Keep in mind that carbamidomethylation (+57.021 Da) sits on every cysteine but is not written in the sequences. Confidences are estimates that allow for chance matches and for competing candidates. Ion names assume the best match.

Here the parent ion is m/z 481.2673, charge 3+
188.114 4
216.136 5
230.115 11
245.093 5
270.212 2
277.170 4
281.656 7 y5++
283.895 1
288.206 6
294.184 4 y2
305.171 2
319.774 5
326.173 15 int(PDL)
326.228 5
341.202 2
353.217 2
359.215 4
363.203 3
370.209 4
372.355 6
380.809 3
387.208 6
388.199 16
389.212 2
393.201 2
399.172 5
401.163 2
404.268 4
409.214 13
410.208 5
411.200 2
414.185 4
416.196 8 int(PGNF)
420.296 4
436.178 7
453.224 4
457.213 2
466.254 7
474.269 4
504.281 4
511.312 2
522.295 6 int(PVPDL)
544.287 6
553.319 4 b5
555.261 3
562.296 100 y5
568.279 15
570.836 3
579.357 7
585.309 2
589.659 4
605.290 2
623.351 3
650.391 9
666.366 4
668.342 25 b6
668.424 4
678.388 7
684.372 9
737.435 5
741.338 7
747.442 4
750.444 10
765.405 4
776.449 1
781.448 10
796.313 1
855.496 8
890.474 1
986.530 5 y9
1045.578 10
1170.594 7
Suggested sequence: MKPVPDLVPGNFK
Chance of being right: 90%
Next best: -
Calculated monoisotopic mass: 1440.7799 Da; Precursor mass error: +0.1 ppm; Matched intensity: 35%; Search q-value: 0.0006

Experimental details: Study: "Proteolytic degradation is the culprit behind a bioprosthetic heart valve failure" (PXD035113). Biological source: Homo sapiens. The proteins underwent trypsin digestion. Run on maXis.